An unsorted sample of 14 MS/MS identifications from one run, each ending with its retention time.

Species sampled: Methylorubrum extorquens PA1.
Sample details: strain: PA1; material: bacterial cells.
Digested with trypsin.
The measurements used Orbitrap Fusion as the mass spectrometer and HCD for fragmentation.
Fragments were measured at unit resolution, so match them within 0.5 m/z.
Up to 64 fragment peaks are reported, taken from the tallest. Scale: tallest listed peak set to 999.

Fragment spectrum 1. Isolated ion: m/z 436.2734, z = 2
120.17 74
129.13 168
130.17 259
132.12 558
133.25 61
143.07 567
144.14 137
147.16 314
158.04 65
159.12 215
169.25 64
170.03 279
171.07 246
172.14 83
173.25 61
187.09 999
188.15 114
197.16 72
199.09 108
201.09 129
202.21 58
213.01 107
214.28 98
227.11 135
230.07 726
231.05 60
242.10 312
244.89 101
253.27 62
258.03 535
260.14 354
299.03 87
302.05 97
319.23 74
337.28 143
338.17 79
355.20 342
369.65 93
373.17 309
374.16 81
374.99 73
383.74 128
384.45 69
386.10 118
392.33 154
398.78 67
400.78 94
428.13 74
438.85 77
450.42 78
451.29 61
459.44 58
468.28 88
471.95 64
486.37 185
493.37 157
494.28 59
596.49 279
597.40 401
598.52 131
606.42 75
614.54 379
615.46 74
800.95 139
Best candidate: AWQILLK
Est. probability: 99%
Next best: -
Explained peaks: [(230.07, "a2"), (258.03, "b2"), (614.54, "y5"), (260.14, "y2"), (355.20, "y3-H2O"), (147.16, "y1"), (242.10, "y2-H2O"), (373.17, "y3"), (130.17, "y1-NH3"), (159.12, "immonium W"), (486.37, "y4"), (129.13, "y1-H2O"), (386.10, "b3"), (400.78, "y6++"), (374.16, "y3 iso1"), (615.46, "y5 iso1")]
RT (min): 62.5

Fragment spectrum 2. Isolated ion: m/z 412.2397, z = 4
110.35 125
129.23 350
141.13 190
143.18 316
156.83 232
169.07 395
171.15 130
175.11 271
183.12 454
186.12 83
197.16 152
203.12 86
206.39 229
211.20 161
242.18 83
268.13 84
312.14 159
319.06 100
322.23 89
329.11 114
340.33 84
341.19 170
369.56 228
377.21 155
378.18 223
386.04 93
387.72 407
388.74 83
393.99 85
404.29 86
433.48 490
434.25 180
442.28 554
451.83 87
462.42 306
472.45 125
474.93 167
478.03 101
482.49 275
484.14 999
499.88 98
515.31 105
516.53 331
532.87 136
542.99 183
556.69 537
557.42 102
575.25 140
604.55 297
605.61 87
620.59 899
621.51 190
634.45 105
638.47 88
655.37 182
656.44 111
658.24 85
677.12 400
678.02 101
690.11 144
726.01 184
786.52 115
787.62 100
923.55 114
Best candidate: VPPLKLDQPTERPR
Est. probability: 99%
Next best: -
Explained peaks: [(484.14, "y12+++"), (620.59, "y10++"), (442.28, "y7++"), (556.69, "y9++"), (677.12, "y11++"), (169.07, "a2"), (516.53, "y13+++"), (175.11, "y1"), (197.16, "b2"), (557.42, "y4"), (499.88, "y8++"), (451.83, "y11+++"), (658.24, "y5")]
RT (min): 32.1

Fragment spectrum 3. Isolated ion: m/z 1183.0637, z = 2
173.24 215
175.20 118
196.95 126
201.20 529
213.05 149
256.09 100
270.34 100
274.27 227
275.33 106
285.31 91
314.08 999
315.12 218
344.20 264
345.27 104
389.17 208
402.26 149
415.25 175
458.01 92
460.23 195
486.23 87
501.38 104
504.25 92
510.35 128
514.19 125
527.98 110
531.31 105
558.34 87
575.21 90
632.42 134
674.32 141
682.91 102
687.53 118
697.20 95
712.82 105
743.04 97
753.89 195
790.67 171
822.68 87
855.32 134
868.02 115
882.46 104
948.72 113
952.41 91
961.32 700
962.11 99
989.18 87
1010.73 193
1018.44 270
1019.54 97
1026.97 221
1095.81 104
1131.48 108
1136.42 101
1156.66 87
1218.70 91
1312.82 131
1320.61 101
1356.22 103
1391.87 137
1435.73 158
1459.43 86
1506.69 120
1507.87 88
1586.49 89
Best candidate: TVLMPDMAAGC[+57.0215]SLADSITAADVR
Est. probability: 99%
Next best: -
Explained peaks: [(314.08, "b3"), (961.32, "y19++"), (201.20, "b2"), (1018.44, "y10"), (274.27, "y2"), (173.24, "a2"), (389.17, "y3"), (460.23, "y4"), (753.89, "y15++"), (1435.73, "y14"), (632.42, "y6"), (514.19, "y5-NH3 or a5"), (1506.69, "y15"), (175.20, "y1"), (1131.48, "y11"), (531.31, "y5"), (1019.54, "y10 iso1"), (1218.70, "y12"), (1507.87, "y15 iso1")]
RT (min): 89.8

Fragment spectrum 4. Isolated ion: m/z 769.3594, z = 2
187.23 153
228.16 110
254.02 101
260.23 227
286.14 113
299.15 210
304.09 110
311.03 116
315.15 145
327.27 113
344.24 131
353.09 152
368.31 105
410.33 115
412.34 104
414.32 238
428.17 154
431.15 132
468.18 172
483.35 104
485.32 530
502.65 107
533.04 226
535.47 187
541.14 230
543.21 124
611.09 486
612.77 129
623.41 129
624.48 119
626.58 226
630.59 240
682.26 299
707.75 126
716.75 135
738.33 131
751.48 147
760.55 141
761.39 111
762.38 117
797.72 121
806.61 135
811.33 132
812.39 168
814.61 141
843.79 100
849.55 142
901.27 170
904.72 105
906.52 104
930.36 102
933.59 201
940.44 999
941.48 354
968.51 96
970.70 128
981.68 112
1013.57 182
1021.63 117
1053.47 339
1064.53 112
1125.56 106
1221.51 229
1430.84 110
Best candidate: ADLNAIEEASGYER
Est. probability: 99%
Next best: -
Explained peaks: [(940.44, "y8"), (485.32, "b5"), (611.09, "y5"), (941.48, "y8 iso1"), (1053.47, "y9"), (682.26, "y6"), (414.32, "b4"), (1221.51, "y11-NH3"), (468.18, "b5-NH3"), (187.23, "b2"), (760.55, "precursor-H2O++"), (811.33, "y7"), (286.14, "y2-H2O"), (304.09, "y2")]
RT (min): 56.9

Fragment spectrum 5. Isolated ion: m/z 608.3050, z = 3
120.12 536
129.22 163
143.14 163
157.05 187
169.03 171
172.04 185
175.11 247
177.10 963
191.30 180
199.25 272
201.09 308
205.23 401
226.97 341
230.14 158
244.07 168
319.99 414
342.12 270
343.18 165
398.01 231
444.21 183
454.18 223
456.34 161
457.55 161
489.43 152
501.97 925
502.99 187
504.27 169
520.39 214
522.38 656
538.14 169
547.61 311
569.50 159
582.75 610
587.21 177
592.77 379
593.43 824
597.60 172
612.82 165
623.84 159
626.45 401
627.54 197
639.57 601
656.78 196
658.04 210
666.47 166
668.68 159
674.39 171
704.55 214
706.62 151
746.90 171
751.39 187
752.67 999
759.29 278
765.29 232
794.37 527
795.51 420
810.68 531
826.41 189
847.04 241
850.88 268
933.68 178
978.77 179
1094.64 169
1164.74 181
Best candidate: GFDPEIADALGEAYAKR
Est. probability: 99%
Next best: -
Explained peaks: [(752.67, "y14++"), (177.10, "a2"), (501.97, "y14+++"), (582.75, "y11++"), (639.57, "y12++"), (120.12, "immonium F"), (794.37, "y7"), (319.99, "b3"), (205.23, "b2"), (547.61, "y10++"), (175.11, "y1"), (454.18, "y8++"), (157.05, "y1-H2O"), (1164.74, "y11")]
RT (min): 70.9

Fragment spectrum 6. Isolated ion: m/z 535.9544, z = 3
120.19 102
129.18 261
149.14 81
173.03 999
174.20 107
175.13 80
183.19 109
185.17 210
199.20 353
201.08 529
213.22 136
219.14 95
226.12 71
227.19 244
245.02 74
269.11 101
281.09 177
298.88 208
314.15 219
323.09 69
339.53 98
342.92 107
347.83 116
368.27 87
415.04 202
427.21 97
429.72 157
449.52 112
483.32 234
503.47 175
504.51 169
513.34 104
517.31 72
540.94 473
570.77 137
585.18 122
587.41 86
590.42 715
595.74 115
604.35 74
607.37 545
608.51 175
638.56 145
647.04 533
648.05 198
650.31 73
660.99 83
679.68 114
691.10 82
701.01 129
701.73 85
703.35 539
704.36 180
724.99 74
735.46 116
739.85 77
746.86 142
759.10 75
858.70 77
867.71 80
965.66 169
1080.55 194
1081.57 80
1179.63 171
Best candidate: SLLIVDDDKPFSTR
Est. probability: 99%
Next best: -
Explained peaks: [(173.03, "a2"), (590.42, "y10++"), (607.37, "y5"), (703.35, "y12++"), (647.04, "y11++"), (201.08, "b2"), (540.94, "y9++"), (483.32, "y8++"), (314.15, "b3"), (1080.55, "y9"), (608.51, "y5 iso1"), (1179.63, "y10"), (965.66, "y8"), (735.46, "y6"), (183.19, "b2-H2O"), (120.19, "immonium F"), (427.21, "b4 or b8-H2O++"), (368.27, "y6++"), (1081.57, "y9 iso1")]
RT (min): 60.0

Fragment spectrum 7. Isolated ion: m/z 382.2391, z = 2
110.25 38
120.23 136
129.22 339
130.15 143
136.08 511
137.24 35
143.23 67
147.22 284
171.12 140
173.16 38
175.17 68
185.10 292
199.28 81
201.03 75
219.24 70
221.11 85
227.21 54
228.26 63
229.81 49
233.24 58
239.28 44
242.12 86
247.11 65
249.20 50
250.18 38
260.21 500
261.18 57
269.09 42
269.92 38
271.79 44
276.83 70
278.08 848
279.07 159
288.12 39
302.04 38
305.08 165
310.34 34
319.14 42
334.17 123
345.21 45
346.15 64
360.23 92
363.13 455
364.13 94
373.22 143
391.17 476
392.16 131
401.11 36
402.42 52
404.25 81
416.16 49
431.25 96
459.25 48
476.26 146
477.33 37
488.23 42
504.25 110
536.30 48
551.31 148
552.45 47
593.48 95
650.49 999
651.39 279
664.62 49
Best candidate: IGGYILK
Est. probability: 99%
Next best: -
Explained peaks: [(650.49, "y6"), (136.08, "immonium Y"), (260.21, "y2"), (391.17, "b4"), (129.22, "y1-H2O"), (147.22, "y1"), (651.39, "y6 iso1"), (171.12, "b2"), (392.16, "b4 iso1"), (504.25, "b5"), (593.48, "y5"), (242.12, "y2-H2O"), (143.23, "a2"), (228.26, "b3"), (536.30, "y4")]
RT (min): 39.8

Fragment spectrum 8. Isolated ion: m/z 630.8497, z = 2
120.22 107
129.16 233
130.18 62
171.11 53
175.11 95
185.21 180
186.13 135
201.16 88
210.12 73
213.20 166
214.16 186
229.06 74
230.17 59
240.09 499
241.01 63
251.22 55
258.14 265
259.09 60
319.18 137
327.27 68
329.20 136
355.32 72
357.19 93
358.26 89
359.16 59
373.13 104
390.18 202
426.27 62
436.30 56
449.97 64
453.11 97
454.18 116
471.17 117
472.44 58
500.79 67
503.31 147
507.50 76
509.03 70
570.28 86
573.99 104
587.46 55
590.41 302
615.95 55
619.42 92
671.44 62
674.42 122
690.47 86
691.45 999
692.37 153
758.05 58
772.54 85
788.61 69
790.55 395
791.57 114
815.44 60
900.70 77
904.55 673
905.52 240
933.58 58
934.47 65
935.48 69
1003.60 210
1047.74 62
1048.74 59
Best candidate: GSIVNVTSIAGSR
Est. probability: 99%
Next best: -
Explained peaks: [(691.45, "y7"), (904.55, "y9"), (240.09, "b3-H2O"), (790.55, "y8"), (590.41, "y6"), (258.14, "b3"), (905.52, "y9 iso1"), (1003.60, "y10"), (390.18, "y4"), (692.37, "y7 iso1"), (503.31, "y5"), (319.18, "y3"), (329.20, "a4"), (674.42, "y7-NH3"), (471.17, "b5"), (454.18, "b5-NH3"), (791.57, "y8 iso1"), (373.13, "y4-NH3"), (175.11, "y1"), (357.19, "b4"), (570.28, "b6"), (772.54, "y8-H2O"), (671.44, "b7")]
RT (min): 51.7

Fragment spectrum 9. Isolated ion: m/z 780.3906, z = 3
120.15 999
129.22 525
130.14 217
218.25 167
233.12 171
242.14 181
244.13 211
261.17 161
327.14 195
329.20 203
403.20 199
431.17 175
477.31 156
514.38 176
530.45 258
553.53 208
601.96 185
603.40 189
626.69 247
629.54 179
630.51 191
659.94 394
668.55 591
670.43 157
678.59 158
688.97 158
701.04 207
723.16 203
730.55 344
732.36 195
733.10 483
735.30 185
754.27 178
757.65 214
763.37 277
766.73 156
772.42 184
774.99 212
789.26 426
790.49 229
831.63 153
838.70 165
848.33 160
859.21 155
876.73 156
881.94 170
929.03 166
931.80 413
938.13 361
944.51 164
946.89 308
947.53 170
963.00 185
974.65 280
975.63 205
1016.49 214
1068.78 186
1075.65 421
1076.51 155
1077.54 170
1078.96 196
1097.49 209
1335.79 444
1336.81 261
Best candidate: FGNEEWLKPYTDETVQALAK
Est. probability: 99%
Next best: -
Explained peaks: [(120.15, "immonium F"), (668.55, "y12++"), (129.22, "y1-H2O"), (1335.79, "y12"), (789.26, "y14++"), (1075.65, "y10"), (730.55, "y7"), (946.89, "y16++"), (974.65, "y9"), (763.37, "b6"), (1336.81, "y12 iso1"), (530.45, "y5"), (975.63, "y9 iso1"), (629.54, "y6"), (881.94, "y15++"), (218.25, "y2"), (1076.51, "y10 iso1")]
RT (min): 76.9

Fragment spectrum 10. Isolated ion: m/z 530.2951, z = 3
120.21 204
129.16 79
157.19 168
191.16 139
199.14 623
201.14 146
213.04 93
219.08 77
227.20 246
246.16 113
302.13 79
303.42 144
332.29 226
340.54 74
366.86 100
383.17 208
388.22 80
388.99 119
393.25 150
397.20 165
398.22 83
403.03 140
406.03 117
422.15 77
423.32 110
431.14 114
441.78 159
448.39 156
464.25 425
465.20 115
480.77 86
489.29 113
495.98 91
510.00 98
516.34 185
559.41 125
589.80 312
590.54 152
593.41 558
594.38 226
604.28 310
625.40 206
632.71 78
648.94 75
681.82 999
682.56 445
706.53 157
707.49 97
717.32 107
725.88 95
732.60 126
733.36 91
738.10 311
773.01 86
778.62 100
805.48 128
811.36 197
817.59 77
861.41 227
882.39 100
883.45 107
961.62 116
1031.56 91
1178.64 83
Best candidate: LLLAFAVEKDGEAGR
Est. probability: 99%
Next best: -
Explained peaks: [(681.82, "y13++"), (199.14, "a2"), (589.80, "y11++"), (738.10, "y14++"), (604.28, "y6"), (227.20, "b2"), (861.41, "y8"), (625.40, "y12++"), (120.21, "immonium F"), (516.34, "y10++"), (157.19, "y1-H2O"), (393.25, "b4-H2O"), (431.14, "y8++"), (489.29, "y5"), (366.86, "y7++"), (1031.56, "y10"), (480.77, "y9++"), (1178.64, "y11"), (422.15, "y8-H2O++"), (340.54, "b3")]
RT (min): 60.3

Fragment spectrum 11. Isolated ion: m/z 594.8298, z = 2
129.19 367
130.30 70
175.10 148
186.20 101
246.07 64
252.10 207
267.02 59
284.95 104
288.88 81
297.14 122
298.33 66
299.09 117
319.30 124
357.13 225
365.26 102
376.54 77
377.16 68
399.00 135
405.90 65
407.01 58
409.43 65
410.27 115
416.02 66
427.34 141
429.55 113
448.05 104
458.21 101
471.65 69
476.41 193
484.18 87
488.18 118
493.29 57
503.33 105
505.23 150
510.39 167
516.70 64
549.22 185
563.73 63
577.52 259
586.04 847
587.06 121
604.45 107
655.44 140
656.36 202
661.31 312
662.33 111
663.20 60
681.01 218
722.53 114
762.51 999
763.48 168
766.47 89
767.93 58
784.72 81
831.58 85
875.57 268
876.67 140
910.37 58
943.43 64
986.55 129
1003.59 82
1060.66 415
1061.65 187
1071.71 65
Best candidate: KGQLTGVVC[+57.0215]AR
Est. probability: 99%
Next best: -
Explained peaks: [(762.51, "y7"), (586.04, "precursor-H2O++"), (1060.66, "y10"), (661.31, "y6"), (875.57, "y8"), (1061.65, "y10 iso1"), (763.48, "y7 iso1"), (510.39, "b5-H2O"), (505.23, "y4"), (175.10, "y1"), (427.34, "b4"), (876.67, "y8 iso1"), (986.55, "y9-NH3"), (297.14, "b3-NH3"), (410.27, "b4-NH3"), (662.33, "y6 iso1"), (604.45, "y5"), (186.20, "b2"), (766.47, "b8-NH3"), (1003.59, "y9"), (409.43, "b4-H2O"), (943.43, "b9"), (493.29, "y9-H2O++")]
RT (min): 20.2

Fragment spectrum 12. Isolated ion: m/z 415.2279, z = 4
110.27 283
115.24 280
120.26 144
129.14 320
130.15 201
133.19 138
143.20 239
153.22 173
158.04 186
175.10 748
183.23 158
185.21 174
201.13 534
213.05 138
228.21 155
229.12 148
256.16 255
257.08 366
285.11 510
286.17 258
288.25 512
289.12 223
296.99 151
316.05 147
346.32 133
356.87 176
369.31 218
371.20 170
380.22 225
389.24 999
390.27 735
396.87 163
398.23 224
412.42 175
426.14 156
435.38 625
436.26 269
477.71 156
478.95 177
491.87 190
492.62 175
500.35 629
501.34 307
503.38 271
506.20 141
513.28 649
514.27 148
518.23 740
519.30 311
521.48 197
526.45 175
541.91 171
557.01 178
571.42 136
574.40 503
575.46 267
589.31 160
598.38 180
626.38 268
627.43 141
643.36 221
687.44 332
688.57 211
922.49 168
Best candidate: HFLDLKDLSAETLR
Est. probability: 99%
Next best: -
Explained peaks: [(389.24, "y3"), (175.10, "y1"), (518.23, "y4"), (513.28, "b4"), (435.38, "b7++"), (288.25, "y2"), (285.11, "b2"), (257.08, "a2"), (687.44, "y12++"), (519.30, "y4 iso1"), (626.38, "b5 or b11-H2O++"), (143.20, "b2++"), (380.22, "b3-H2O"), (398.23, "b3"), (491.87, "b8++"), (158.04, "y1-NH3"), (526.45, "b9-H2O++"), (371.20, "y3-H2O"), (589.31, "y5"), (514.27, "b4 iso1")]
RT (min): 66.0

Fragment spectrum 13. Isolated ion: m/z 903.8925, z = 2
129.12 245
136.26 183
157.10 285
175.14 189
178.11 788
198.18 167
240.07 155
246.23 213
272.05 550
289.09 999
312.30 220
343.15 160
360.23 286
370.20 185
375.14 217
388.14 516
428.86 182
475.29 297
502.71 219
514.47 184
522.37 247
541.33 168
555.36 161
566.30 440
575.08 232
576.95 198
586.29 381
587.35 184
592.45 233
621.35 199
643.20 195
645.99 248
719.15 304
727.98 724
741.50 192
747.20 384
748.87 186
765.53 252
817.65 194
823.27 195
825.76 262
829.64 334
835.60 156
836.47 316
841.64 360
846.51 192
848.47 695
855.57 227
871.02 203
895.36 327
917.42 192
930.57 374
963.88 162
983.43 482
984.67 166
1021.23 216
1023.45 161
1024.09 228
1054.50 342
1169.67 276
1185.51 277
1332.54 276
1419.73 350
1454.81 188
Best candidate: C[+57.0215]QVSYDAFAQDFEAR
Est. probability: 99%
Next best: -
Explained peaks: [(289.09, "b2"), (272.05, "b2-NH3"), (388.14, "b3"), (983.43, "y8"), (1419.73, "y12"), (1054.50, "y9"), (895.36, "precursor-H2O++"), (836.47, "y7"), (475.29, "b4"), (360.23, "a3"), (157.10, "y1-H2O"), (1169.67, "y10"), (1332.54, "y11"), (522.37, "y4"), (375.14, "y3"), (246.23, "y2"), (621.35, "b5-NH3"), (175.14, "y1"), (370.20, "b3-H2O")]
RT (min): 70.6

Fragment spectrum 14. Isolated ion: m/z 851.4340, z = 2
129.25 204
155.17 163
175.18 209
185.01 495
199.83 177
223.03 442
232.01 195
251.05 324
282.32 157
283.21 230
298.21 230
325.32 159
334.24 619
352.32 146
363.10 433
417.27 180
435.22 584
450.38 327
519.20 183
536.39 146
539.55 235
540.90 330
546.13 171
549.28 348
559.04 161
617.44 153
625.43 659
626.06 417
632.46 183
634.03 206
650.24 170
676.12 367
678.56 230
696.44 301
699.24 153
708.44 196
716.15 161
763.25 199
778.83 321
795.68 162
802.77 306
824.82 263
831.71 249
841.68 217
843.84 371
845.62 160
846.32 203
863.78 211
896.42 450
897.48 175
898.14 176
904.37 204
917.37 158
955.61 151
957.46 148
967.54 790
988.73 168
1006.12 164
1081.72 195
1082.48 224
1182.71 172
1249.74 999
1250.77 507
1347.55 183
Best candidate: SYTTPGQATVFVQFR
Est. probability: 99%
Next best: -
Explained peaks: [(1249.74, "y11"), (967.54, "y8"), (625.43, "y11++"), (334.24, "b3-H2O"), (435.22, "b4-H2O"), (1250.77, "y11 iso1"), (896.42, "y7"), (223.03, "a2"), (676.12, "y12++"), (549.28, "y4"), (450.38, "y3"), (251.05, "b2"), (696.44, "y5"), (175.18, "y1"), (897.48, "y7 iso1"), (795.68, "y6"), (352.32, "b3")]
RT (min): 68.1